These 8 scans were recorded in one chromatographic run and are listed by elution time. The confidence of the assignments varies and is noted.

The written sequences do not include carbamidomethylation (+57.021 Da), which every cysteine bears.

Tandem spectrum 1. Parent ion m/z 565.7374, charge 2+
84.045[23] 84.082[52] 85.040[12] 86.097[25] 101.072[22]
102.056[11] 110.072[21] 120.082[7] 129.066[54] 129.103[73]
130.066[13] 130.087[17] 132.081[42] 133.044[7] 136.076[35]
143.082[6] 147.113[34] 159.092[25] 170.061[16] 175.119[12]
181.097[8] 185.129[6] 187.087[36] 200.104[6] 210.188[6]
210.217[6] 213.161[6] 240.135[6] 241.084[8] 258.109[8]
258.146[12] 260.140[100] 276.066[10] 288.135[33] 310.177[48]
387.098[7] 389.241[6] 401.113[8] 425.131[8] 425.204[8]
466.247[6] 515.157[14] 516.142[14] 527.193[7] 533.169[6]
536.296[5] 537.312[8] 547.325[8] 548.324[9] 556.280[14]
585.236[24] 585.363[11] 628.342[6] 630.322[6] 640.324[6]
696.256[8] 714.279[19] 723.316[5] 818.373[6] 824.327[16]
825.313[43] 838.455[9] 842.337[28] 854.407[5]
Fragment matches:
- 147.113: y1+
- 310.177: y2+
- 425.204: y3+
- 585.236: y4+
- 714.279: y5+
- 842.337: y6+
- 288.135: b2+
- 129.103: y1-H2O+
- 130.087: y1-NH3+
- 824.327: y6-H2O+
- 825.313: y6-NH3+
- 260.140: a2+
- 533.169: internal-QECD
- 84.045: imm(E-H2O)
- 84.082: imm(K-NH3)
- 101.072: imm(Q)
- 102.056: imm(E)
- 133.044: imm(C(cam))
- 136.076: imm(Y)
- 159.092: imm(W)
Rank 1: TWQECDYK as its M+1 isotope
Estimated probability: 99%

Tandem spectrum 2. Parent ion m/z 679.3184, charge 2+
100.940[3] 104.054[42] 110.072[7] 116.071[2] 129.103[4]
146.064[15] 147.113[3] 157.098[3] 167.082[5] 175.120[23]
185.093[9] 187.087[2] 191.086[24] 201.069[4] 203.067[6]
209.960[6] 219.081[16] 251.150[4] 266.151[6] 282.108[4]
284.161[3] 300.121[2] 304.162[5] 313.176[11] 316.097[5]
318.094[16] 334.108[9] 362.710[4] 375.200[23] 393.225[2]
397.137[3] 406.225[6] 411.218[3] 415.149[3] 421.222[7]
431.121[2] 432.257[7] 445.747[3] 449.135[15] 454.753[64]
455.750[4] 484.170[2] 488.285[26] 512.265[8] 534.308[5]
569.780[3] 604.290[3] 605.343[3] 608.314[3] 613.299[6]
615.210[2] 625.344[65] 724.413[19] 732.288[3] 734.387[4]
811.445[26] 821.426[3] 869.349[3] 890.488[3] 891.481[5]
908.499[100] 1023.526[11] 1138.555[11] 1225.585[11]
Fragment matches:
- 175.120: y1+
- 304.162: y2+
- 375.200: y3+
- 488.285: y4+
- 625.344: y5+
- 724.413: y6+
- 362.710: y6++
- 811.445: y7+
- 406.225: y7++
- 908.499: y8+
- 454.753: y8++
- 1023.526: y9+
- 512.265: y9++
- 1138.555: y10+
- 569.780: y10++
- 1225.585: y11+
- 613.299: y11++
- 219.081: b2+
- 334.108: b3+
- 449.135: b4+
- 732.288: b7+
- 869.349: b8+
- 608.314: y5-NH3+
- 890.488: y8-H2O+
- 445.747: y8-H2O++
- 604.290: y11-H2O++
- 201.069: b2-H2O+
- 316.097: b3-H2O+
- 431.121: b4-H2O+
- 615.210: b6-H2O+
- 191.086: a2+
- 157.098: internal-PS-CO
- 167.082: internal-PS-H2O
- 185.093: internal-PS
- 203.067: internal-SD
- 251.150: internal-HL
- 266.151: internal-PSV-H2O
- 282.108: internal-DPS-H2O
- 284.161: internal-PSV
- 300.121: internal-DPS
- 318.094: internal-SDD
- 415.149: internal-SDDP
- 421.222: internal-PSVH
- 534.308: internal-PSVHL
- 605.343: internal-PSVHLA
- 104.054: imm(M)
- 110.072: imm(H)
Rank 1: MSDDPSVHLAER as its M+1 isotope
Estimated probability: 99%

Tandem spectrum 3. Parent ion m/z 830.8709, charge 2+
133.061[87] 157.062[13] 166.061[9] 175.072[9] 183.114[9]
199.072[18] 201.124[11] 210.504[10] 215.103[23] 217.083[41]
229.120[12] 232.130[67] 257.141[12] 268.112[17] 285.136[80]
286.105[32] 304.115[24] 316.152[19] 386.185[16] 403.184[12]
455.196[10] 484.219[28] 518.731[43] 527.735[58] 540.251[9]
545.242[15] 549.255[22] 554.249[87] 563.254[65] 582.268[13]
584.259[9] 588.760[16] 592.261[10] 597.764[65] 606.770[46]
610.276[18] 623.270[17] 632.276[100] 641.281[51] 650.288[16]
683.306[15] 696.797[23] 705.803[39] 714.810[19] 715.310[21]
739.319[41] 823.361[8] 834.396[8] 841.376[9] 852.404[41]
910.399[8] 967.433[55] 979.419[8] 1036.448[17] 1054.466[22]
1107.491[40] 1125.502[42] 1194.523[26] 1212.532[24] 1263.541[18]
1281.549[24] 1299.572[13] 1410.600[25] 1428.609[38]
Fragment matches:
- 133.061: y1+
- 232.130: y2+
- 285.136: b2+
- 386.185: b3+
- 610.276: b5+
- 739.319: b6+
- 852.404: b7+
- 967.433: b8+
- 484.219: b8++
- 1054.466: b9+
- 527.735: b9++
- 1125.502: b10+
- 563.254: b10++
- 1212.532: b11+
- 606.770: b11++
- 1299.572: b12+
- 650.288: b12++
- 1428.609: b13+
- 714.810: b13++
- 215.103: y2-NH3+
- 592.261: b5-H2O+
- 834.396: b7-H2O+
- 1036.448: b9-H2O+
- 518.731: b9-H2O++
- 1107.491: b10-H2O+
- 554.249: b10-H2O++
- 1194.523: b11-H2O+
- 597.764: b11-H2O++
- 1281.549: b12-H2O+
- 641.281: b12-H2O++
- 1410.600: b13-H2O+
- 705.803: b13-H2O++
- 257.141: a2+
- 157.062: internal-SS-H2O
- 175.072: internal-SS
- 199.072: internal-SE-H2O
- 201.124: internal-LD-CO
- 217.083: internal-SE
- 229.120: internal-LD
- 286.105: internal-SSE-H2O
- 304.115: internal-SSE
- 316.152: internal-LDS
- 403.184: internal-SSEV
- 715.310: b13++ isotope
Rank 1: FHTSHELDSASSEVN as its M+1 isotope
Estimated probability: 99%

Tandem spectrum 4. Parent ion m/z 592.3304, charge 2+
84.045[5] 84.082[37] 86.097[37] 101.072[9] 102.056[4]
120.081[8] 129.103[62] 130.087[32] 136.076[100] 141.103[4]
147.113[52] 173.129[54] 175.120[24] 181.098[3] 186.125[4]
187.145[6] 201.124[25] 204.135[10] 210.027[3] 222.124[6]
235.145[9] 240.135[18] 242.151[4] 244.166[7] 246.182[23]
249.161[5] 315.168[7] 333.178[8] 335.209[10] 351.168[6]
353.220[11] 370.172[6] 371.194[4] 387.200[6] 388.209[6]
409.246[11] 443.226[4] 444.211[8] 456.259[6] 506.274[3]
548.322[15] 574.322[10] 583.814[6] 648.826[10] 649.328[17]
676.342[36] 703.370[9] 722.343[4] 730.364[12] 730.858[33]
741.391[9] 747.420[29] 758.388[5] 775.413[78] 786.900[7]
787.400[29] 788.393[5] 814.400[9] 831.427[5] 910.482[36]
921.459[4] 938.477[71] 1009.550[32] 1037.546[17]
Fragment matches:
- 147.113: y1+
- 246.182: y2+
- 409.246: y3+
- 456.259: b4+
- 676.342: b6+
- 775.413: b7+
- 388.209: b7++
- 938.477: b8+
- 1037.546: b9+
- 129.103: y1-H2O+
- 130.087: y1-NH3+
- 758.388: b7-NH3+
- 921.459: b8-NH3+
- 747.420: a7+
- 910.482: a8+
- 1009.550: a9+
- 583.814: precursor-NH3++
- 84.045: imm(E-H2O)
- 84.082: imm(K-NH3)
- 102.056: imm(E)
- 136.076: imm(Y)
Rank 1: RVAEYGVYVK
Estimated probability: 99%

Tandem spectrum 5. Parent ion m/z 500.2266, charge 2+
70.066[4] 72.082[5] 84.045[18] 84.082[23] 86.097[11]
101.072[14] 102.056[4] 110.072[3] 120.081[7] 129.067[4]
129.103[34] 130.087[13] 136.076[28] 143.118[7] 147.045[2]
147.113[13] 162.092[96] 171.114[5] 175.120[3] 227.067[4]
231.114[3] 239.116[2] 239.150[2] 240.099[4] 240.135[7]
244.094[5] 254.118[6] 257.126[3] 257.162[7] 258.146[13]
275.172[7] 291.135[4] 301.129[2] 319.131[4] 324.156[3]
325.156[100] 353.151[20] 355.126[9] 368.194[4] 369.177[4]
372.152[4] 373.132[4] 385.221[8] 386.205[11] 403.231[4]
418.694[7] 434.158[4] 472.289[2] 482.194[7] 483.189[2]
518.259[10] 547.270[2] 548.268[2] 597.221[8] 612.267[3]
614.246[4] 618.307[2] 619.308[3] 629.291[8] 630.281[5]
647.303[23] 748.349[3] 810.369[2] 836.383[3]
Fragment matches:
- 147.113: y1+
- 275.172: y2+
- 403.231: y3+
- 518.259: y4+
- 647.303: y5+
- 324.156: y5++
- 810.369: y6+
- 353.151: b2+
- 482.194: b3+
- 597.221: b4+
- 129.103: y1-H2O+
- 130.087: y1-NH3+
- 257.162: y2-H2O+
- 258.146: y2-NH3+
- 385.221: y3-H2O+
- 386.205: y3-NH3+
- 629.291: y5-H2O+
- 630.281: y5-NH3+
- 162.092: a1+
- 325.156: a2+
- 244.094: internal-DQ
- 257.126: internal-QQ
- 372.152: internal-DQQ
- 84.045: imm(E-H2O)
- 84.082: imm(K-NH3)
- 101.072: imm(Q)
- 102.056: imm(E)
- 136.076: imm(Y)
Rank 1: [Delta:H(2)C(2)]-YYEDQQK
Estimated probability: 70%

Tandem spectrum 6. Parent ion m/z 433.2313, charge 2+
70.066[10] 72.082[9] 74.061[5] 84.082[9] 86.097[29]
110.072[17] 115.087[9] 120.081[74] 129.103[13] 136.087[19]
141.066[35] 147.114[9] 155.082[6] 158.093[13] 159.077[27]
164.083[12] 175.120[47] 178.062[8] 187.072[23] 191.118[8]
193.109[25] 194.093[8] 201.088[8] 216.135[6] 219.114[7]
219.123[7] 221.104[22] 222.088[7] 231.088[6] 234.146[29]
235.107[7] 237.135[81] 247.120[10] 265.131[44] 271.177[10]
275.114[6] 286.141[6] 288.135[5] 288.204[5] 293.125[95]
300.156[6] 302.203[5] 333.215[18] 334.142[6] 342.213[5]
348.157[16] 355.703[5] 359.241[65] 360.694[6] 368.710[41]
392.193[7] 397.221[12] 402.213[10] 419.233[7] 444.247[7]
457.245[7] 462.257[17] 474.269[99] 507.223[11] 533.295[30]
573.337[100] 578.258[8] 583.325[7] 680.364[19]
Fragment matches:
- 175.120: y1+
- 288.204: y2+
- 359.241: y3+
- 474.269: y4+
- 573.337: y5+
- 355.703: y6++
- 293.125: b2+
- 392.193: b3+
- 507.223: b4+
- 578.258: b5+
- 158.093: y1-NH3+
- 271.177: y2-NH3+
- 342.213: y3-NH3+
- 457.245: y4-NH3+
- 275.114: b2-H2O+
- 265.131: a2+
- 159.077: internal-DA-CO
- 187.072: internal-DA
- 237.135: internal-HV
- 286.141: internal-VDA
- 300.156: internal-DAL
- 72.082: imm(V)
- 86.097: imm(L/I)
- 110.072: imm(H)
Rank 1: [Delta:H(2)C(2)]-EHVDALR
Estimated probability: 80%

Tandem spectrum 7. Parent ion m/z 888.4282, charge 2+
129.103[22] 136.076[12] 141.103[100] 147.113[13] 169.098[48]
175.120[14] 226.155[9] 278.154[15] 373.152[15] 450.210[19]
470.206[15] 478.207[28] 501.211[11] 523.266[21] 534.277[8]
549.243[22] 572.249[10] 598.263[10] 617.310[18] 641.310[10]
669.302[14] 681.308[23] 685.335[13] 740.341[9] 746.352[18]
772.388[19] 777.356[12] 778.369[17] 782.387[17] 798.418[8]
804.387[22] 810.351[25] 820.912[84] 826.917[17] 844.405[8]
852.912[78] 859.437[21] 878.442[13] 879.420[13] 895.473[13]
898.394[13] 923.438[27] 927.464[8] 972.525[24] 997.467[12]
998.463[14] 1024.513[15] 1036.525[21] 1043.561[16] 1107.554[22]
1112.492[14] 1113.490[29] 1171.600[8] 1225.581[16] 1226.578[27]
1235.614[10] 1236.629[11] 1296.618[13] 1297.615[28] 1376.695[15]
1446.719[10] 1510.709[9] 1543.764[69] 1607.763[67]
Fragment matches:
- 147.113: y1+
- 278.154: y2+
- 534.277: y4+
- 681.308: y5+
- 810.351: y6+
- 923.438: y7+
- 1036.525: y8+
- 1107.554: y9+
- 1235.614: y10+
- 1510.709: y12+
- 1607.763: y13+
- 804.387: y13++
- 852.912: y14++
- 169.098: b2+
- 669.302: b6+
- 740.341: b7+
- 129.103: y1-H2O+
- 617.310: y5-CH4SO+
- 746.352: y6-CH4SO+
- 859.437: y7-CH4SO+
- 972.525: y8-CH4SO+
- 1043.561: y9-CH4SO+
- 1446.719: y12-CH4SO+
- 1543.764: y13-CH4SO+
- 772.388: y13-CH4SO++
- 820.912: y14-CH4SO++
- 844.405: y14-NH3++
- 141.103: a2+
- 641.310: a6+
- 879.420: precursor-H2O++
- 373.152: internal-PGW[Dioxidation]
- 470.206: internal-PPGW[Dioxidation]
- 501.211: internal-PGW[Dioxidation]Q
- 572.249: internal-PGW[Dioxidation]QA
- 598.263: internal-PPGW[Dioxidation]Q
- 685.335: internal-PGW[Dioxidation]QAL
Rank 1: APPGW[Dioxidation]QALLEM[Oxidation]QQMK
Estimated probability: 85%

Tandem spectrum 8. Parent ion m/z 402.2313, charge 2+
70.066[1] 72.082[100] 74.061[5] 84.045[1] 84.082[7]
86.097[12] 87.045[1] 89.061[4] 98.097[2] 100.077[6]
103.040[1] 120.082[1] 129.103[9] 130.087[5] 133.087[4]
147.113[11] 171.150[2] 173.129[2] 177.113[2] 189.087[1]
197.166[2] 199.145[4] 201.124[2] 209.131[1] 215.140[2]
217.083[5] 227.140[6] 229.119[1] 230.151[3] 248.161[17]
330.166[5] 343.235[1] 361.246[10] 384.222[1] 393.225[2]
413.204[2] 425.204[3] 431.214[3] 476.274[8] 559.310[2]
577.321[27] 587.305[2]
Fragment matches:
- 147.113: y1+
- 248.161: y2+
- 361.246: y3+
- 476.274: y4+
- 577.321: y5+
- 227.140: b2+
- 129.103: y1-H2O+
- 130.087: y1-NH3+
- 230.151: y2-H2O+
- 343.235: y3-H2O+
- 559.310: y5-H2O+
- 209.131: b2-H2O+
- 425.204: b4-H2O+
- 100.077: a1+
- 199.145: a2+
- 393.225: precursor-H2O++
- 173.129: internal-VT-CO
- 189.087: internal-TD-CO
- 201.124: internal-VT
- 215.140: internal-LT
- 217.083: internal-TD
- 229.119: internal-DL
- 330.166: internal-TDL
- 431.214: internal-TDLT
- 72.082: imm(V)
- 74.061: imm(T)
- 84.082: imm(K-NH3)
- 86.097: imm(L/I)
Rank 1: [Formyl]-VVTDLTK
Estimated probability: 85%

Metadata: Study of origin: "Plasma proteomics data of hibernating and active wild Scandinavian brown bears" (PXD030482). Origin (species): Ursus arctos arctos. Sample details: material: blood plasma (EDTA); extract: 50K MWCO filter permeate. Enzyme: trypsin. Spectra were recorded on Q Exactive HF using HCD fragmentation.